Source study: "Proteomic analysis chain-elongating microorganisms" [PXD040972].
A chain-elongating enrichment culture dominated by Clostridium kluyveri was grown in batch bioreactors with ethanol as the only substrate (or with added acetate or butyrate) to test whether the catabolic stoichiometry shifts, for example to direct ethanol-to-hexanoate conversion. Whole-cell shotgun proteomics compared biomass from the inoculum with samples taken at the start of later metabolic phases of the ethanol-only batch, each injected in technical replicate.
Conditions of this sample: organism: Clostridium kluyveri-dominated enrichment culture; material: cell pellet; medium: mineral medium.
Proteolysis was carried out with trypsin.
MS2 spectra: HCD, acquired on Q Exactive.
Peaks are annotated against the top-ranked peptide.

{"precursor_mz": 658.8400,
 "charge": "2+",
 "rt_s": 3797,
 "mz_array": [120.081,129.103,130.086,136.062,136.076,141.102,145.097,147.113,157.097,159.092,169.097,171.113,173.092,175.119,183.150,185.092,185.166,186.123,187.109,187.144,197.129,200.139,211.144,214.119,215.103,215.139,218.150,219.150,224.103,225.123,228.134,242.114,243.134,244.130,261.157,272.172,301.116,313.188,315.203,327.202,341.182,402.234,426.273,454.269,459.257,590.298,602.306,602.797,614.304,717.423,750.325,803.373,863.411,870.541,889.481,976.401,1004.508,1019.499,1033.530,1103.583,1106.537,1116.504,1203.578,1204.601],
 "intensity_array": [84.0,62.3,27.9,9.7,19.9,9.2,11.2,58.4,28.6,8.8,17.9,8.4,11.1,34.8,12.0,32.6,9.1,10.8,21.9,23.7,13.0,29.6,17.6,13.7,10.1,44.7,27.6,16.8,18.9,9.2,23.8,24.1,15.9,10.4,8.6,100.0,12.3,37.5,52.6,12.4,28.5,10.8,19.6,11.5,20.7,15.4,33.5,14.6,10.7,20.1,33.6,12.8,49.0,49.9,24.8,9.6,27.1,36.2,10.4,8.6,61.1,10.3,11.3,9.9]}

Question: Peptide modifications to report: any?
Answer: Yes. The peptide carries the following: carbamidomethylation on C7.

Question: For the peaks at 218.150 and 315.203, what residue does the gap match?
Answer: Taking the difference yields 97.053, in agreement with proline (P), residue mass 97.053.

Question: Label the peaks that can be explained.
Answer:
y1: 147.113
y2: 218.150
y3: 315.203
y4: 402.234
y5: 459.257
y6: 590.298
y7: 750.325
y8: 863.411
y10: 1019.499
y11: 1106.537
y12: 1203.578
b2: 211.144
b5: 454.269
y1-H2O: 129.103
y1-NH3: 130.086
y2-H2O: 200.139
a2: 183.150
a5: 426.273
int(PSG-H2O): 224.103
int(PSG): 242.114
int(SGV): 244.130
int(PSGV): 341.182

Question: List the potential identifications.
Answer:
- IPSGVLC(cam)MGSPAK: 99%

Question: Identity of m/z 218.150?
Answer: The peak at m/z 218.150 comes from y2, that is, the last 2 residues (AK), charge 1+.